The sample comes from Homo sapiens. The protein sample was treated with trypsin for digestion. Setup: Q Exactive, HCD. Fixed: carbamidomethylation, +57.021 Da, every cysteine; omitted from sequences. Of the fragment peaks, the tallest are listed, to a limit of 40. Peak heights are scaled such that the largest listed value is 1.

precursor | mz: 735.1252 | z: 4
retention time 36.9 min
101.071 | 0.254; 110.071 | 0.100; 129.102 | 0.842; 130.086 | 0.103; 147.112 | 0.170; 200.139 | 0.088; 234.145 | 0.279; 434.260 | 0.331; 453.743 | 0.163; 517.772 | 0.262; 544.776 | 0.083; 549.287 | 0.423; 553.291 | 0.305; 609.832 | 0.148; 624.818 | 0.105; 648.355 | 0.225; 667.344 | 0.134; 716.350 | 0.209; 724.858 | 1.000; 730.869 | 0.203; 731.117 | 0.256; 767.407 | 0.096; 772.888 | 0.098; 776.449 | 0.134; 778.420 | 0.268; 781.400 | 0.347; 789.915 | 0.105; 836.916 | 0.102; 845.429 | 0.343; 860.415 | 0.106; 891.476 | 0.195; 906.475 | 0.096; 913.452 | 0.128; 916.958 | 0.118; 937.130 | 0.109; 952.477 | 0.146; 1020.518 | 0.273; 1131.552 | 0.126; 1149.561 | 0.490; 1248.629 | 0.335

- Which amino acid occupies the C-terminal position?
  It is lysine (K).

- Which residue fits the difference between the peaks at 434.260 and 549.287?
  The separation is 115.027, consistent with asparagine (N) with deamidation at residue mass 115.027.

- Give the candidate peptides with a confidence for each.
  KALQEAHQQALDDLQVEEDKVN[Deamidated]SLSK - 0.99

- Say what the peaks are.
  101.071: immonium Q | 110.071: immonium H | 129.102: y1-H2O | 130.086: y1-NH3 | 147.112: y1 | 200.139: b2 | 234.145: y2 | 434.260: y4 | 453.743: b8++ | 517.772: b9++ | 544.776: b10-NH3++ | 549.287: y5 | 553.291: b10++ | 609.832: b11++ | 624.818: y11++ | 648.355: y6 | 667.344: b12++ | 716.350: b13-NH3++ | 724.858: b13++ | 730.869: precursor-NH3++++ | 731.117: precursor-NH3++++ iso1 | 772.888: b14-NH3++ | 776.449: y7 | 778.420: b7 | 781.400: b14++ | 836.916: b15-NH3++ | 845.429: b15++ | 860.415: y15++ | 891.476: y8 | 906.475: b8 | 913.452: y24+++ | 916.958: y16++ | 937.130: y25+++ | 952.477: y17++ | 1020.518: y9 | 1131.552: y10-H2O | 1149.561: y10 | 1248.629: y11

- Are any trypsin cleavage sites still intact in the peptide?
  n = 2; after K1 and K20.

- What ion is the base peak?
  m/z 724.858 = b13++; the first 13 residues (KALQEAHQQALDD), charge 2+.

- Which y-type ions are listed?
  y1, y2, y4, y5, y6, y7, y8, y9, y10, y11, y15, y16, y17, y24 and y25.

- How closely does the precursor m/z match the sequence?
  The calculated m/z is 735.1255, so the error is -0.3 ppm.